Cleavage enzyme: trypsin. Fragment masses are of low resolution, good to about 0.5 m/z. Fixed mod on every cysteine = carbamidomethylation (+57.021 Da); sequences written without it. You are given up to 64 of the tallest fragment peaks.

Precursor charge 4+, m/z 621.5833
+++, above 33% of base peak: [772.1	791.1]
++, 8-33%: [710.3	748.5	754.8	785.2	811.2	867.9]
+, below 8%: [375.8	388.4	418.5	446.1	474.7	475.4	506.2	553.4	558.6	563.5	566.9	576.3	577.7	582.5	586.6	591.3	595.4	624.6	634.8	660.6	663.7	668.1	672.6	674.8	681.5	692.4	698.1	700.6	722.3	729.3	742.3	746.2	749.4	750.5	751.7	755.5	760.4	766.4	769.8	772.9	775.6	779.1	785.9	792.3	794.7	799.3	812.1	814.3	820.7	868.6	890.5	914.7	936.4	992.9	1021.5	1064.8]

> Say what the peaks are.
{"y4": 591.3, "y11++": 698.1, "y12++": 754.8, "y13++": 811.2, "y14++": 867.9, "y18++": 1064.8, "y18+++": 710.3, "y19+++": 748.5, "y20+++": 772.1, "y21+++": 791.1, "y21-H2O+++ or y21-NH3+++": 785.2}

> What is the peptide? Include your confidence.
1) LGANSGLHIIIFDEIDAICKQR	99%

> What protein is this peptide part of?
Vesicle-fusing ATPase (Nsf, P46460, Mus musculus), residues 316 to 337 (not unique: other genes encoding it, 2).

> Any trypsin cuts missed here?
1 altogether: after K20.

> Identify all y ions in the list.
y4, y11, y12, y13, y14, y18, y19, y20 and y21.